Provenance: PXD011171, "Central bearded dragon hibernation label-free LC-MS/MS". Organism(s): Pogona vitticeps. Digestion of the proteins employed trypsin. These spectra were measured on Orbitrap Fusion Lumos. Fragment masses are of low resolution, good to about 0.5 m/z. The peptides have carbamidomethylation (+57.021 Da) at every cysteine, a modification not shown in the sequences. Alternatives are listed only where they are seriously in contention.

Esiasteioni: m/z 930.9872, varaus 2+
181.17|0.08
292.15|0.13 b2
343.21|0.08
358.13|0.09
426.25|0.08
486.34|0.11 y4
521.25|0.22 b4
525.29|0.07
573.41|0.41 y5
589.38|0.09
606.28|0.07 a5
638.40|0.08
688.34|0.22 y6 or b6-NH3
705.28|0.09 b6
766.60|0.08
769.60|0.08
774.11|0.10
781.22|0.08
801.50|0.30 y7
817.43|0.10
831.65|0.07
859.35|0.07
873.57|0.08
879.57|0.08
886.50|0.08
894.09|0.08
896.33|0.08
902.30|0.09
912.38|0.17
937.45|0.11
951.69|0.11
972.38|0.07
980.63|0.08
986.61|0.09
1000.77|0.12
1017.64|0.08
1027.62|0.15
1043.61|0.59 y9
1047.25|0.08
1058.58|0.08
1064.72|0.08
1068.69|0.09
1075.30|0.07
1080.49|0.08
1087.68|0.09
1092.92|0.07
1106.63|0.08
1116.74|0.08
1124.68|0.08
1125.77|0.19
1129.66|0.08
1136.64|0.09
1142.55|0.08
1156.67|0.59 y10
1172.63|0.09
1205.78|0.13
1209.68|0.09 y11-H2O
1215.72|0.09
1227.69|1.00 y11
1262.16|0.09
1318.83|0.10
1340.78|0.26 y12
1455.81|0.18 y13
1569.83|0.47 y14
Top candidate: YQNDIALLELDSPLTR
Confidence: 99%
Modifications: none
Chemical formula: C82H133N21O28
Explained intensity: 52%
Source protein: Coagulation factor IX-like (LOC110084966, A0A6J0UIC3)
Location: 254-269
Taxon: Pogona vitticeps
Residues the ladder does not order: Y1-Q2, L8-E9, L10-D11, P13-R16